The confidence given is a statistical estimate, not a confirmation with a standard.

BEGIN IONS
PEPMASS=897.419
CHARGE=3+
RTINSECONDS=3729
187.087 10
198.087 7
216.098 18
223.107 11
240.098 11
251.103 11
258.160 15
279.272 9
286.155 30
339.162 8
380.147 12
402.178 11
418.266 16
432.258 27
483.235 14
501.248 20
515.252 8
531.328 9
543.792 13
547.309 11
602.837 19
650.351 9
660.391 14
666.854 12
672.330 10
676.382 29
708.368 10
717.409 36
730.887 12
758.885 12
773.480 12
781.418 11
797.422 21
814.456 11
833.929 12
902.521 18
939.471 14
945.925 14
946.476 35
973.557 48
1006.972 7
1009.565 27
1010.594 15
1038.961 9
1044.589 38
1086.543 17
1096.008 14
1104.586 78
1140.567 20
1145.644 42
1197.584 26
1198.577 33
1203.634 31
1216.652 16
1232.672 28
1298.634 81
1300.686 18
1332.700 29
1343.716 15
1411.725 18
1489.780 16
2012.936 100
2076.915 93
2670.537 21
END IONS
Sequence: VWNTIGEC[Carbamidomethyl]M[Oxidation]ATLTGH[Carbamidomethyl]NDWVSAVR, leaning
Matched peaks: a(2) = 258.160 | b(2) = 286.155 | internal WNT = 402.178 | y(4) = 432.258 | b(4)-H2O = 483.235 | b(4) = 501.248 | y(5) = 531.328 | y(6) = 717.409 | y(16)^2 = 945.925 | y(8) = 946.476 | y(18)-CH4SO^2 = 1006.972 | y(18)^2 = 1038.961 | y(9) = 1140.567 | y(10) = 1197.584 | y(11) = 1298.634 | y(12) = 1411.725 | y(18)-CH4SO = 2012.936 | y(18) = 2076.915

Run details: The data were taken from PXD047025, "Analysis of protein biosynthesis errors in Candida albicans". Species of origin: Candida albicans. Glass-bead lysis, then 12% SDS-PAGE with 8 gel fractions per lane and in-gel tryptic digestion. C18 nanoLC with a 92 min gradient on a Q Exactive, DDA top-10 HCD. Reinjections used exclusion lists of the most abundant peptides. Conditions of this sample: strain: T0; genotype: wild type; material: cells; medium: YPD; time: exponential phase (OD 1.0-1.5). Protease for the digest: trypsin. Recorded on Q Exactive.